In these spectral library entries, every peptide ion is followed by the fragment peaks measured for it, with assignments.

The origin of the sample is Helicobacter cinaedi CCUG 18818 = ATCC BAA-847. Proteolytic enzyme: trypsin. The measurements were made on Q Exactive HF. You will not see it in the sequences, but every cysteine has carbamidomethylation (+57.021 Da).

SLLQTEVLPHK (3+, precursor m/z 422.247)
102.055	5	imm(E)
104.053	4	?
110.072	13	imm(H)
120.081	5	?
128.107	5	?
129.102	12	y1-H2O
130.050	7	?
130.086	6	y1-NH3
131.118	14	?
136.076	21	?
140.071	4	?
147.113	9	y1
156.077	4	?
166.061	6	?
169.134	4	?
173.128	100	a2
175.071	10	?
175.119	7	?
185.092	5	?
185.165	4	?
199.180	7	?
201.123	18	b2
207.124	5	int. PH-CO
208.097	3	?
212.102	4	?
213.086	4	int. TE-H2O
223.107	5	?
225.123	8	?
230.081	6	?
231.096	5	int. TE
233.132	3	?
235.119	31	int. PH
242.150	14	int. LQ
244.166	7	?
253.129	6	?
266.161	9	y2-H2O
271.646	8	?
284.172	15	y2
306.157	4	?
319.109	4	?
321.182	3	?
330.166	3	int. TEV
363.214	12	y3-H2O
381.225	64	y3
405.228	9	?
419.239	5	?
441.200	3	?
451.242	5	?
458.753	3	?
467.261	9	y8-H2O^2
467.756	6	y8-NH3^2
494.308	10	y4
535.282	5	?
542.287	19	?
553.300	4	?
590.267	3	?
593.373	11	y5
616.378	6	?
641.357	11	?
722.420	5	y6
754.440	11	?
823.467	24	y7
837.475	4	?
934.497	5	y8-NH3
Certainty: firm, 99%

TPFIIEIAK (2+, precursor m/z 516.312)
110.072	4	?
120.081	69	imm(F)
127.087	6	?
129.103	35	y1-H2O
130.086	21	y1-NH3
133.086	4	?
136.076	9	?
147.113	34	y1
153.102	7	?
155.081	7	?
166.086	5	?
171.113	66	a2
175.119	8	?
181.097	6	b2-H2O
185.129	4	int. IA
197.129	4	?
199.108	35	b2
199.182	7	int. II-CO
200.140	6	y2-H2O
201.124	4	y2-NH3
215.139	7	int. IE-CO
217.133	59	int. PF-CO
218.151	41	y2
227.175	9	int. II
233.165	33	int. FI-CO
243.134	27	int. IE
245.128	51	int. PF
258.144	4	?
261.158	23	int. FI
278.220	4	?
302.151	4	?
304.020	14	?
314.171	6	int. EIA
328.167	9	b3-H2O
331.234	37	y3
346.175	25	b3
356.218	36	int. IIE
358.212	27	int. PFI
374.244	10	int. FII
390.204	4	?
427.256	13	int. IEIA
431.265	5	a4
442.265	7	y4-H2O
459.262	10	b4
460.277	28	y4
465.787	49	y8^2
469.304	6	int. IIEI
471.296	7	int. PFII
475.291	7	?
503.286	31	int. FIIE
540.344	4	?
554.332	4	b5-H2O
572.346	10	b5
573.361	79	y5
600.341	17	int. PFIIE
616.376	8	?
683.368	5	?
684.474	3	?
686.445	91	y6
701.388	9	b6
713.421	5	int. PFIIEI
784.475	4	?
833.512	100	y7
930.569	10	y8
Certainty: firm, 99%

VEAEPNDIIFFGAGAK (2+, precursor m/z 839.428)
102.055	6	imm(E)
120.081	3	imm(F)
129.102	6	y1-H2O
130.086	3	y1-NH3
136.076	19	?
147.113	5	y1
155.081	4	?
173.092	6	int. EA-CO
183.077	5	int. EA-H2O
183.113	3	?
201.088	19	int. EA
201.123	48	a2
212.103	10	int. PN
217.082	8	?
227.103	4	int. EP
229.118	100	b2
230.078	3	int. ND
251.103	3	?
275.171	11	y3
279.097	6	?
282.145	3	b3-H2O
300.155	54	b3
304.020	6	?
312.118	4	int. EAE-H2O
327.130	40	int. PND
330.129	6	int. EAE
330.165	5	?
341.146	5	int. EPN
346.210	6	y4
394.124	19	?
395.193	7	?
401.201	7	a4
403.230	27	y5
412.222	10	?
423.188	7	?
429.199	8	b4
438.160	10	?
440.214	22	int. PNDI
487.802	3	?
523.260	7	?
525.302	3	?
536.277	4	?
550.299	31	y6
551.249	4	?
553.298	12	int. PNDII
625.332	11	y12^2
664.335	3	?
697.367	56	y7
700.365	7	int. PNDIIF
810.450	47	y8
847.438	4	?
923.534	17	y9
973.588	3	?
974.595	5	?
1038.561	18	y10
1152.602	15	y11
1166.603	3	?
1231.636	3	y12-H2O
1232.634	4	y12-NH3
1233.702	4	?
1234.710	15	?
1249.657	73	y12
1378.684	3	?
1449.735	7	y14
Certainty: firm, 99%